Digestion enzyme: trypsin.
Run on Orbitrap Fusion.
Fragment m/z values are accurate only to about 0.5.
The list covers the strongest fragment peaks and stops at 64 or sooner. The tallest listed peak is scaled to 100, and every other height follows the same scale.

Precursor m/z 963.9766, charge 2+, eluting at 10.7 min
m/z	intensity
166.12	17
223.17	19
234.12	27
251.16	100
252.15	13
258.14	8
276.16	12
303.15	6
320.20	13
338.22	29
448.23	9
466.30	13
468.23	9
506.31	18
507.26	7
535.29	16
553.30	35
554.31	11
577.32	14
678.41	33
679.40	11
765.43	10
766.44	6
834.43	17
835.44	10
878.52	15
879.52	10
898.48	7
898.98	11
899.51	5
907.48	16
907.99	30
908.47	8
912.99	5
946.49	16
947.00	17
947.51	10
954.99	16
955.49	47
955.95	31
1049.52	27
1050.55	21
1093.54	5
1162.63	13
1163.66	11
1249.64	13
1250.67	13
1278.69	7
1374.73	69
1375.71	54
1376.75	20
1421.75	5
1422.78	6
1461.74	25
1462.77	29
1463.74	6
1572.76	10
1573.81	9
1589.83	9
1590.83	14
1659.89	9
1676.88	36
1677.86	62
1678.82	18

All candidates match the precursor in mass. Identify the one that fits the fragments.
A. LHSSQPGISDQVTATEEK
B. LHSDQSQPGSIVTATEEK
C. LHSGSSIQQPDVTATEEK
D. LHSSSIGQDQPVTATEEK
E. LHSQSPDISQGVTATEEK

Option: E; peptide: LHSQSPDISQGVTATEEK.

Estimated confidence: firm, 99%
Assigned peaks: 276.16: y2, 506.31: y4, 577.32: y5, 678.41: y6, 834.43: y8, 1049.52: y10, 1162.63: y11, 1374.73: y13, 1461.74: y14, 1589.83: y15, 1676.88: y16, 907.48: y17++, 251.16: b2, 338.22: b3, 466.30: b4, 553.30: b5, 765.43: b7, 878.52: b8, 1093.54: b10, 1249.64: b12, 1421.75: b14, 258.14: y2-H2O, 1572.76: y15-NH3, 1659.89: y16-NH3, 898.48: y17-H2O++, 234.12: b2-NH3, 320.20: b3-H2O, 448.23: b4-H2O, 535.29: b5-H2O, 223.17: a2, 954.99: parent-H2O++, 955.95: parent-NH3++, 507.26: y4 M+1, 554.31: b5 M+1, 679.40: y6 M+1, 766.44: b7 M+1, 835.44: y8 M+1, 879.52: b8 M+1, 1050.55: y10 M+1, 1163.66: y11 M+1, 1375.71: y13 M+1, 1573.81: y15-NH3 M+1